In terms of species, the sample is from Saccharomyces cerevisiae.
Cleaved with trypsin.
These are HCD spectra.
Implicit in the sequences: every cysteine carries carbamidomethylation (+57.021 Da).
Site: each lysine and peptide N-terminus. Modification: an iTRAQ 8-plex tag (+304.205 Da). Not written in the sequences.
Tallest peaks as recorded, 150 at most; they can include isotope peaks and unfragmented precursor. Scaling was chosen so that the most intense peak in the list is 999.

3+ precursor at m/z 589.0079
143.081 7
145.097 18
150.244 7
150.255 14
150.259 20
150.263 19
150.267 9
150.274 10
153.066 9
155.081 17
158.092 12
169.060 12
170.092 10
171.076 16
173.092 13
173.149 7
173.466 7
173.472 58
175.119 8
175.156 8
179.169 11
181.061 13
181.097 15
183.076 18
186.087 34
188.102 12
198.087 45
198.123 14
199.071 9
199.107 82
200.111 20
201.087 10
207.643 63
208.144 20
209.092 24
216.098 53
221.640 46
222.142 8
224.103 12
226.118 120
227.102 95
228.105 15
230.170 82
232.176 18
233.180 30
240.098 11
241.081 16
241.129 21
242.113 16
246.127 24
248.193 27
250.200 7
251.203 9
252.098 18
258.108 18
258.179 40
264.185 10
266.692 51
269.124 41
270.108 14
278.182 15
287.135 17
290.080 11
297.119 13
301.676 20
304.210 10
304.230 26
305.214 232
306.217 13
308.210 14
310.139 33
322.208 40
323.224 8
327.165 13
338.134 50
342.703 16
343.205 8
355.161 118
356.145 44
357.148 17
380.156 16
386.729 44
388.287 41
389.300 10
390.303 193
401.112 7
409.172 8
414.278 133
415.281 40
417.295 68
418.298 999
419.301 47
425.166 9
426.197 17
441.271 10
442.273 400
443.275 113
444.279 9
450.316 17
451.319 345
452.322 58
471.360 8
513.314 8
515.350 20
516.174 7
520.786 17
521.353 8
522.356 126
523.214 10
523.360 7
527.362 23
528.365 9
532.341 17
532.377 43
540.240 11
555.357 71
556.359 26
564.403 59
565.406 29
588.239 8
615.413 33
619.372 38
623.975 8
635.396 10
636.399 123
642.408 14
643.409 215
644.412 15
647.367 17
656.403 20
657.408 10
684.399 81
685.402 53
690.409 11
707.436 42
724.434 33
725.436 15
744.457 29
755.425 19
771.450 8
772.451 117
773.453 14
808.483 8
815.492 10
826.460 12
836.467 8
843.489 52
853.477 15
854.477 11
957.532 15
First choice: LPQEANTANAK
Assignment confidence: confident
Precursor error: +1.6 ppm; Matched intensity: 53%; Cleavages seen: 10 of 10; Source protein: Pyruvate dehydrogenase complex protein X component, mitochondrial (PDX1, P16451); Residues: 119-129; Organism: Saccharomyces cerevisiae; Observed mass: 1764.002 Da; Order taken from the database: none
Peak assignments: 451.32 y1, 522.36 y2, 636.40 y3, 707.44 y4, 808.48 y5, 418.30 b1, 515.35 b2, 643.41 b3, 772.45 b4, 843.49 b5, 957.53 b6, 619.37 y3-NH3, 690.41 y4-NH3, 755.43 b4-NH3, 826.46 b5-NH3, 390.30 a1, 615.41 a3, 744.46 a4, 815.49 a5, 145.10 internal-TA-CO, 155.08 internal-TA-H2O, 158.09 internal-AN-CO, 173.09 internal-TA, 183.08 internal-EA-H2O, 186.09 internal-AN, 188.10 internal-NT-CO, 198.09 internal-NT-H2O, 198.12 internal-PQ-CO, 201.09 internal-EA, 216.10 internal-NT, 226.12 internal-PQ, 240.10 internal-QE-H2O, 258.11 internal-QE, 269.12 internal-ANT-H2O, 287.14 internal-ANT, 355.16 internal-PQE, 426.20 internal-PQEA, 540.24 internal-PQEAN, 305.21 tag ion, 306.22 tag ion iso1, 419.30 b1 iso1, 452.32 y1 iso1, 523.36 y2 iso1, 644.41 b3 iso1, 773.45 b4 iso1